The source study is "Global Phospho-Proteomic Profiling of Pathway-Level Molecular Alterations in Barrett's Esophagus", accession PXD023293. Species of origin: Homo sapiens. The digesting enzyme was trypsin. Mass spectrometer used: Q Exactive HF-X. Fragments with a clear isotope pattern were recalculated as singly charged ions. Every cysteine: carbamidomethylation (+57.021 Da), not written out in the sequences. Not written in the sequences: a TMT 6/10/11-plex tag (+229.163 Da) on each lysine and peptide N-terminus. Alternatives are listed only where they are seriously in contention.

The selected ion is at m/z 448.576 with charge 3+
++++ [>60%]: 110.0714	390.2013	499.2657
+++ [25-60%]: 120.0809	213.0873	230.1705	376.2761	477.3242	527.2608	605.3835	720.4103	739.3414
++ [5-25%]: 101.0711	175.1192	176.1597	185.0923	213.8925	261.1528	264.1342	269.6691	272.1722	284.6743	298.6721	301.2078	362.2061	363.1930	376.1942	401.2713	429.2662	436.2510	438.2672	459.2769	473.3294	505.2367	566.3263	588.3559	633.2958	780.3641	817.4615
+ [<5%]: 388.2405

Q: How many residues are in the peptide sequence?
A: 7 residues long.

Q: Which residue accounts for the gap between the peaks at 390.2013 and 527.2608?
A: For a gap of 137.0595, the match is histidine (H), with residue mass 137.0589.

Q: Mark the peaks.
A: 376.2761 y1 +K | 477.3242 y2 +T | 605.3835 y3 +Q | 720.4103 y4 +D | 817.4615 y5 +P | 390.2013 b1 +C | 527.2608 b2 +H | 264.1342 b2²⁺ | 739.3414 b4 +PD | 588.3559 y3-NH3 | 362.2061 a1 | 499.2657 a2 | 185.0923 PD-CO internal | 213.0873 PD internal | 101.0711 Imm-Q | 110.0714 Imm-H | 230.1705 cleaved tag

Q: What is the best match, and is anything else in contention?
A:
* CHPDQTK - high, 99%

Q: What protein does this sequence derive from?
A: Sterile alpha motif domain-containing protein 9 (SAMD9, Q5K651), residues 420 to 426.

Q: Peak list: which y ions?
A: y1, y2, y3, y4 and y5.

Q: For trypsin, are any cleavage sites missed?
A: No missed sites.